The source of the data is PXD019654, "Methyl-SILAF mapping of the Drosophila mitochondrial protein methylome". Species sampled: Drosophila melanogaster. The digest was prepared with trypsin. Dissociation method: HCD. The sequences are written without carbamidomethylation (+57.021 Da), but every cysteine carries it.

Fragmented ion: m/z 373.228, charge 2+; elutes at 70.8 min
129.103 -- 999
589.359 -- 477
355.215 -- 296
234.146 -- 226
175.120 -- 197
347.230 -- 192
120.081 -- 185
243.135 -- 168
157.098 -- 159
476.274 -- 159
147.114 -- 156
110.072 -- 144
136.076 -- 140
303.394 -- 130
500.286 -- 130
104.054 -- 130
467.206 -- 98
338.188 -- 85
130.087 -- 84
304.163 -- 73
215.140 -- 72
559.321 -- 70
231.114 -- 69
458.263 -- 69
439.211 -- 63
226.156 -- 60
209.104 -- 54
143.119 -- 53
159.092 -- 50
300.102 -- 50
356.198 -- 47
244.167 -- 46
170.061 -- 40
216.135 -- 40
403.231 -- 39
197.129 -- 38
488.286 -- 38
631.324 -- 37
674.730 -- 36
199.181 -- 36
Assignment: GVLEISK
Match confidence: 99%
Modifications: none
Molecular formula: C33H60N8O11
Calculated monoisotopic mass: 744.4382 Da
Matched intensity: 53%
Cleavages seen: 5 of 6
Residues the ladder does not order: G1-V2
Labelled peaks: 129.10 -> a2+; 589.36 -> y5+; 234.15 -> y2+; 347.23 -> y3+; 243.14 -> int LE; 157.10 -> b2+; 476.27 -> y4+; 147.11 -> y1+; 130.09 -> y1-NH3+; 215.14 -> int LE-CO; 458.26 -> y4-H2O+; 216.14 -> y2-H2O+